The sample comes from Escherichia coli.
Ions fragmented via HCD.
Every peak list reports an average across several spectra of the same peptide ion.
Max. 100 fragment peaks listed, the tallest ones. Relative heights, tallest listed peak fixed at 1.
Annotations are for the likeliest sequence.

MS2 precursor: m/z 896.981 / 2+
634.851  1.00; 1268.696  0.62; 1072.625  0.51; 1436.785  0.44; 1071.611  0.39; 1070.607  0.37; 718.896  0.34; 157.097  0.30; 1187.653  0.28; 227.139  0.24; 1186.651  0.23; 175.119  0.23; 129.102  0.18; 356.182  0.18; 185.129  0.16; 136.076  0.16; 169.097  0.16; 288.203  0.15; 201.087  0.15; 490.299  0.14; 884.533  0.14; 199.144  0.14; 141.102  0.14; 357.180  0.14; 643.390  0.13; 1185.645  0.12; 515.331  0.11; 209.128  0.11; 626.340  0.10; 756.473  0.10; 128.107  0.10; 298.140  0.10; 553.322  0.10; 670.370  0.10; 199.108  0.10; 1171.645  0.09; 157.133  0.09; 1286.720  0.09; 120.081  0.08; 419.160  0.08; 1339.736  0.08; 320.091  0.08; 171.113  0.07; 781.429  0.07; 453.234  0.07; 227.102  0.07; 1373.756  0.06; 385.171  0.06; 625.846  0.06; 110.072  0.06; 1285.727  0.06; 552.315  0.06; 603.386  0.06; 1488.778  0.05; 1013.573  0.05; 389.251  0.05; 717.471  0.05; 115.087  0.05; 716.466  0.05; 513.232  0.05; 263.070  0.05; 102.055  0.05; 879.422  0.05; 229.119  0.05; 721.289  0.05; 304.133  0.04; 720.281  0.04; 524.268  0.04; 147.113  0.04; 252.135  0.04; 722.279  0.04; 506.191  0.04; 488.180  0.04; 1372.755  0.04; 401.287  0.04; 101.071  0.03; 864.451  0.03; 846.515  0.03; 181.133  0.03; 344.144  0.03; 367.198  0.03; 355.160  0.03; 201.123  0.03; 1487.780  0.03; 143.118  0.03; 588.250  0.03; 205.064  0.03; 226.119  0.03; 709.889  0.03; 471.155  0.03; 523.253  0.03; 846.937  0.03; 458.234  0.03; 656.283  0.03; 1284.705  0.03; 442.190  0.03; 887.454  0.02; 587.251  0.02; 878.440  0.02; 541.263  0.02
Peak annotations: 101.071 (imm Q), 102.055 (imm E), 129.102 (a1), 141.102 (internal PA-CO), 157.097 (b1), 169.097 (internal PA), 171.113 (internal PT-CO), 175.119 (y1), 199.108 (internal PT), 201.087 (internal AE), 227.102 (internal EP), 288.203 (y2), 298.140 (internal AEP), 357.180 (b3), 367.198 (internal PAPT), 385.171 (internal PTGE), 401.287 (y3), 513.232 (internal PTGEQ), 515.331 (y4), 625.846 (y11-H2O 2+), 634.851 (y11 2+), 643.390 (y5), 670.370 (y12 2+), 709.889 (y13-H2O 2+), 718.896 (y13 2+), 756.473 (y6), 884.533 (y7), 1013.573 (y8), 1171.645 (y10), 1268.696 (y11), 1339.736 (y12), 1436.785 (y13)
Suggested sequence: [+43.0058]-LAEPAPTGEQLQNILR
Confidence in the match: 99%
Mods: carbamylation on the N-terminus; Share of listed intensity explained: 49%; Bonds covered: 13 of 15; Protein's organism: Escherichia coli; Order taken from the database: A2-E3, T7-G8